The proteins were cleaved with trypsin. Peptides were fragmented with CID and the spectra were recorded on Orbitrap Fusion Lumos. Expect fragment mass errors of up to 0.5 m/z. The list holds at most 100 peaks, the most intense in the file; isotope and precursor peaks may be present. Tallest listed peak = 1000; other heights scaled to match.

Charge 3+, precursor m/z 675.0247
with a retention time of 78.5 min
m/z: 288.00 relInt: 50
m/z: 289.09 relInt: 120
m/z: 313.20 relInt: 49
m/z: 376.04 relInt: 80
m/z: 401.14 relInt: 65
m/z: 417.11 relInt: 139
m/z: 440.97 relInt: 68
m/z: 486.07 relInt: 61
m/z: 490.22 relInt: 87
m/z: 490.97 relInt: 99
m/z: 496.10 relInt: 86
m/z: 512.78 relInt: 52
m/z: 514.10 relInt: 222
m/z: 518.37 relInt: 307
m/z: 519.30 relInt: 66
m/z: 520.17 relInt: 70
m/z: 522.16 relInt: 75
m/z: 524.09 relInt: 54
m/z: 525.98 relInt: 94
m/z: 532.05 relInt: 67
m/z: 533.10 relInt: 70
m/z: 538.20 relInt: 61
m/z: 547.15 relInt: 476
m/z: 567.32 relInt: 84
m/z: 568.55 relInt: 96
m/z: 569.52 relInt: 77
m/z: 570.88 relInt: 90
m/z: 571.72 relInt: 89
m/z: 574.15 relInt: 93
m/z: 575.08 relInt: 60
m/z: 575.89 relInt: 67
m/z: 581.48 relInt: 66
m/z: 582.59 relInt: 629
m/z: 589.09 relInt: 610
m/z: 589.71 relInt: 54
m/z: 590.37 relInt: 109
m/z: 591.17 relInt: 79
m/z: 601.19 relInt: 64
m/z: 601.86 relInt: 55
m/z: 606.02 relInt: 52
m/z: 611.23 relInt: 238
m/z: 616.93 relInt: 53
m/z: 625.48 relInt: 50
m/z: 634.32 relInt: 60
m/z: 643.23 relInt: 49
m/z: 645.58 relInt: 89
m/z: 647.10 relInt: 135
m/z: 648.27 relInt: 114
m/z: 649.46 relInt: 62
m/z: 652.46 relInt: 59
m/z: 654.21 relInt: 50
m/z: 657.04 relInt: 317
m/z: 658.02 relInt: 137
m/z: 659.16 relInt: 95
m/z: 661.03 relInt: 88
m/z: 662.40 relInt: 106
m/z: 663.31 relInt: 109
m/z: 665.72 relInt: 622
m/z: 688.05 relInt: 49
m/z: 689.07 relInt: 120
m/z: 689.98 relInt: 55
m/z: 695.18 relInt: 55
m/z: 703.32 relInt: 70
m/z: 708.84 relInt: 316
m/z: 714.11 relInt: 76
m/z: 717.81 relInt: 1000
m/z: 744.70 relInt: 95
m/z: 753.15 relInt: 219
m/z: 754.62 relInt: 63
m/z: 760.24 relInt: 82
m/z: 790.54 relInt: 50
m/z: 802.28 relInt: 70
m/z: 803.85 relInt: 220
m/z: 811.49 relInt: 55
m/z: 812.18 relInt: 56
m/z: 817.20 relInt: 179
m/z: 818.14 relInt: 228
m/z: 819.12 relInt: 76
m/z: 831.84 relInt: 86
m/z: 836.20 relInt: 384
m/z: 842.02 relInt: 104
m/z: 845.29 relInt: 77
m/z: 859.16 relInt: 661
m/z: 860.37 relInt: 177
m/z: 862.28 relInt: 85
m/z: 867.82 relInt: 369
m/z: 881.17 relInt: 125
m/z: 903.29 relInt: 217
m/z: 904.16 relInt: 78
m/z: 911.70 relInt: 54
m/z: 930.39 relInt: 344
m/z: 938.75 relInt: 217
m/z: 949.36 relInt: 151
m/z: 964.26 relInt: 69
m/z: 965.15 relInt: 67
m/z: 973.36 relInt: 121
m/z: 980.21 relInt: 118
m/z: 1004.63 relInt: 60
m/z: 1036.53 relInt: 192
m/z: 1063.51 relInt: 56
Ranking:
#1 EHFPELQVIAGNVATGAAAK | secure, 99%
Monoisotopic mass: 2022.0534 Da
Precursor mass error: -0.6 ppm
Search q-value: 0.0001
Measured neutral mass: 2022.052 Da
Annotation: y3 = 289.09, y5 = 417.11, y6 = 518.37, y7 = 589.09, y9 = 802.28, y11 = 930.39, y12 2+ = 522.16, b7 = 881.17, b8 = 980.21, b9 2+ = 547.15, b10 2+ = 582.59, b11 2+ = 611.23, b13 2+ = 717.81, b15 2+ = 803.85, b17 2+ = 867.82, b18 2+ = 903.29, b13-H2O 2+ = 708.84, b6 or b14 2+ = 753.15, y6 isotope = 519.30